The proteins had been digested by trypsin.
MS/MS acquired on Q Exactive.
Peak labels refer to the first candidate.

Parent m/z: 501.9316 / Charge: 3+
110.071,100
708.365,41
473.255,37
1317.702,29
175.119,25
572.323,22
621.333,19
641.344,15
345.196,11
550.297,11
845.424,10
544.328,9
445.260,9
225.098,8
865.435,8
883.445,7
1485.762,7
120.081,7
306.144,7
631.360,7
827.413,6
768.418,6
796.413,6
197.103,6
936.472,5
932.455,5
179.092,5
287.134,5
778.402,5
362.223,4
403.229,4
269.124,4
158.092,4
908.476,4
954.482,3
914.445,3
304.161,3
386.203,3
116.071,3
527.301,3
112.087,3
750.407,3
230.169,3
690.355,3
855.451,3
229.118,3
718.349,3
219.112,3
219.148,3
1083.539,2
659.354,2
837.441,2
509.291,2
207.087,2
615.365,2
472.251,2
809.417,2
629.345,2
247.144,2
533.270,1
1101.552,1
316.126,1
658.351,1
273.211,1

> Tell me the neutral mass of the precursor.
The m/z less the proton mass (1.00728), all multiplied by 3, is 1502.773 Da.

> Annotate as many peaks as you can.
ion	m/z
H immonium	110.071
R-NH3 immonium	112.087
F immonium	120.081
y1-NH3	158.092
y1	175.119
internal SH-CO	197.103
internal SH-H2O	207.087
internal AF	219.112
internal FV-CO	219.148
internal SH	225.098
internal VE	229.118
intact tag	230.169
internal FV	247.144
y2-NH3	287.134
y2	304.161
internal SAF	306.144
b1	345.196
y3-NH3	386.203
y3	403.229
a2	445.260
b2	473.255
y4-NH3	533.270
a3	544.328
y4	550.297
b3	572.323
y5	621.333
a4	631.360
b4-H2O	641.344
b4	659.354
y6-H2O	690.355
y6	708.365
a5	768.418
b5-H2O	778.402
b5	796.413
y7-H2O	827.413
y7	845.424
a6	855.451
b6-H2O	865.435
b6	883.445
y8-H2O	914.445
y8	932.455
b7-H2O	936.472
b7	954.482
b8-H2O	1083.539
b8	1101.552

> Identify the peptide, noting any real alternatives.
(+229.16)-DQVSHSAFVER
Assignment confidence: confident